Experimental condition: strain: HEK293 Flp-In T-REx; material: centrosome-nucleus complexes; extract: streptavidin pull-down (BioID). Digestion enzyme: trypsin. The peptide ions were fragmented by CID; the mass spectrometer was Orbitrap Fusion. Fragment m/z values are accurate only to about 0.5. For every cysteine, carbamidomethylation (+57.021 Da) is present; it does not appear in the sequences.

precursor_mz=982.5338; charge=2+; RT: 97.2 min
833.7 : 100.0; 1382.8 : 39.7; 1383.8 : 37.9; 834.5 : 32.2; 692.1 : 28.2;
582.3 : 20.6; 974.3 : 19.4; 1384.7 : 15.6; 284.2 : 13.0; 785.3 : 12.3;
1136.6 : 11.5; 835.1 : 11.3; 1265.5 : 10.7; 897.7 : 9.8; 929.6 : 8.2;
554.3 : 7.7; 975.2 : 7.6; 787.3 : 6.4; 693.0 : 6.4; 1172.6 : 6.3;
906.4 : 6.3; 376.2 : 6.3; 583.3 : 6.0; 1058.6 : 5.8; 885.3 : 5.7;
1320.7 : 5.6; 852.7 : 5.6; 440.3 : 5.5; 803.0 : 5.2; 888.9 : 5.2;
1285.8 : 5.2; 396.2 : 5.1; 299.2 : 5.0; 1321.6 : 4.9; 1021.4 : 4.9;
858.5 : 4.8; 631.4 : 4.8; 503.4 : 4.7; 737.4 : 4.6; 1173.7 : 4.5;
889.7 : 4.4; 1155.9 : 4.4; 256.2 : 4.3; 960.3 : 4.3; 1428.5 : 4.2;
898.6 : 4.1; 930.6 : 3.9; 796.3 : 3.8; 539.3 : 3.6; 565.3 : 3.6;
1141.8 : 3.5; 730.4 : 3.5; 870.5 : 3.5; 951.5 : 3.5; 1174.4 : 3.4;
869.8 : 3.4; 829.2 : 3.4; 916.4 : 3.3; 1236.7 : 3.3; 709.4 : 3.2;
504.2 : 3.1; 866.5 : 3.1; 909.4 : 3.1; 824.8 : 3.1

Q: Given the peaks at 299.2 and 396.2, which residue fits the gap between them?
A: Gap of 97.0 observed, consistent with residue mass 97.1 for proline (P).

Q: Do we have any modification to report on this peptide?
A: No reportable modification.

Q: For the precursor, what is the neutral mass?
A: That works out to 1963.053 Da: (m/z − 1.00728) × 2.

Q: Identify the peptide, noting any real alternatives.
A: LGQPWPLNEAQVQASVVK (99%)

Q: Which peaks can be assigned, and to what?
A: y15++ = 833.7, y13+ = 1382.8, y13+ isotope = 1383.8, y13++ = 692.1, b5+ = 582.3, y14++ = 785.3, y16++ = 897.7, y9+ = 929.6, a5+ = 554.3, y11+ = 1172.6, b8+ = 906.4, b5+ isotope = 583.3, y10+ = 1058.6, y12+ = 1285.8, b4+ = 396.2, b3+ = 299.2, y8+ = 858.5, y6+ = 631.4, y5+ = 503.4, y11+ isotope = 1173.7, y9+ isotope = 930.6, b5-NH3+ = 565.3, y7+ = 730.4

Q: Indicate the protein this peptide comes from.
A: Treacle protein (TCOF1, Q13428), residues 1300 to 1317.

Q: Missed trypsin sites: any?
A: No missed cleavages.

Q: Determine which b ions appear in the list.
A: b3, b4, b5 and b8.